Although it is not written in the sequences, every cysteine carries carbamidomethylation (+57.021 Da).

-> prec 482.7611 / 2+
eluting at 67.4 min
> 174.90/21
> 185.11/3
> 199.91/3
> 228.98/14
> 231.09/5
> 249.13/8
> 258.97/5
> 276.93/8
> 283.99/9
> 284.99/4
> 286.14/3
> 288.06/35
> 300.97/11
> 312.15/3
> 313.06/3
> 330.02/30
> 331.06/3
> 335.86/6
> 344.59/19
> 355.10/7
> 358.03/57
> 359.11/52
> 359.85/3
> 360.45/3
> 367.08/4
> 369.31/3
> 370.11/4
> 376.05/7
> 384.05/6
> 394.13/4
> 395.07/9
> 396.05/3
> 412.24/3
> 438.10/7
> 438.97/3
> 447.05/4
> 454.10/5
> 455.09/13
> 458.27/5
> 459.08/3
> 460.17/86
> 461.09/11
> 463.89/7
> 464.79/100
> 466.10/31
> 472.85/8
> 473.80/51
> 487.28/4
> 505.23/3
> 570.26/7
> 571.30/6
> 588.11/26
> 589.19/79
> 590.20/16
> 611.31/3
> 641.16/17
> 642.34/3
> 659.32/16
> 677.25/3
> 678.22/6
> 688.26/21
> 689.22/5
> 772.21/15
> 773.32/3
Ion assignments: 460.17 -> y4; 589.19 -> y5; 358.03 -> b3-H2O; 473.80 -> precursor-H2O(2+); 288.06 -> y2; 588.11 -> b5-H2O; 688.26 -> y6; 174.90 -> y1; 344.59 -> y6(2+); 590.20 -> y5 iso1; 772.21 -> b7-H2O; 461.09 -> y4 iso1; 249.13 -> a2; 276.93 -> b2; 376.05 -> b3; 258.97 -> b2-H2O; 689.22 -> y6 iso1; 773.32 -> b7-H2O iso1; 505.23 -> b4; 677.25 -> b6
Best hit: EFVETALR
P(correct): 99%
Elemental formula: C43H69N11O14
Monoisotopic mass: 963.5025 Da
Bond coverage: 5 of 7
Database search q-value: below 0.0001
From protein: Ribonuclease BN (rbn, Q8XCZ0)
Order not shown by the fragments: E1-F2, T5-A6

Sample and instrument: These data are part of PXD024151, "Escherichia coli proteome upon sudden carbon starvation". The sample comes from Escherichia coli. Cells lysed in urea/SDS with bead beating, reduced, alkylated, S-trap trypsin digestion, C18 desalting; nano reversed-phase C18 LC, 150 min gradient, LTQ Orbitrap Elite data-dependent top-20 CID. The sample: material: cells. Enzymatic digestion was performed using trypsin. Measured on LTQ Orbitrap Elite (CID). The fragment scans are low resolution (about ±0.5 m/z).